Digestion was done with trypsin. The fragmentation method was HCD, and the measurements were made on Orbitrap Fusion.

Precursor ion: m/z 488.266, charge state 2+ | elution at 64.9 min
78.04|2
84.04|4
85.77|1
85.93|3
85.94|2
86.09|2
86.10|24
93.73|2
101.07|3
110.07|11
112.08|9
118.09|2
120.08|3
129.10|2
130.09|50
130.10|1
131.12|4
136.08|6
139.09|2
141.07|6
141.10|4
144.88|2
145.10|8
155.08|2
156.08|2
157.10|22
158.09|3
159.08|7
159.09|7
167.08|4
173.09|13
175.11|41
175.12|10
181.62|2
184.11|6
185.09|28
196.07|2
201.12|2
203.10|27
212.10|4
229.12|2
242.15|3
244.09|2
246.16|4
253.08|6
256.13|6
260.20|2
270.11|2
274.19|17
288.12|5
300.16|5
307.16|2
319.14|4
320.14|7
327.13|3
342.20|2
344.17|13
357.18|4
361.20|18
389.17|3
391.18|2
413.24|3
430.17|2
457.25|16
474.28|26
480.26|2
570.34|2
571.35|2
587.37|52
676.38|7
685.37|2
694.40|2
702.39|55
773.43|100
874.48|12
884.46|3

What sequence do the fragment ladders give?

The precursor m/z of 488.266 at charge 2+ translates to a neutral mass of 974.517 Da.

The y ions, taken from the C-terminus, build up from water plus a proton (19.018):
y1 175.12: +156.10 = R
y2 361.20: +186.08 = W
y3 474.28: +113.08 = L/I
y4 587.37: +113.09 = L/I
y5 702.39: +115.02 = D
y6 773.43: +71.04 = A
y7 874.48: +101.05 = T
How far from the last y ion to MH+? 101.04 = T

Starting from a proton (1.007), the b series reads from the N-terminus:
b2 203.10: +202.09 = a gap that may be A + M, or C + V, or T + T (this step gives no order)
b 389.17: +186.07 = a gap that may be W, or A + D, or E + G (this step gives no order)

The peptide in the match is TTADLLWR, at 974.519 Da by calculation. The masses do not tell L from I, so that choice is not read from the ladders.

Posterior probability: 99%
Fragment assignments:
86.10: imm. L/I
145.10: int TA-CO
155.08: int TA-H2O
158.09: y1-NH3
159.09: imm. W
173.09: int TA
175.11: a2
175.12: y1
185.09: b2-H2O
201.12: int DL-CO
203.10: b2
229.12: int DL
256.13: b3-H2O
270.11: int TAD-H2O
288.12: int TAD
344.17: y2-NH3
361.20: y2
389.17: b4
413.24: int ADLL
474.28: y3
570.34: y4-NH3
587.37: y4
685.37: y5-NH3
702.39: y5
773.43: y6
874.48: y7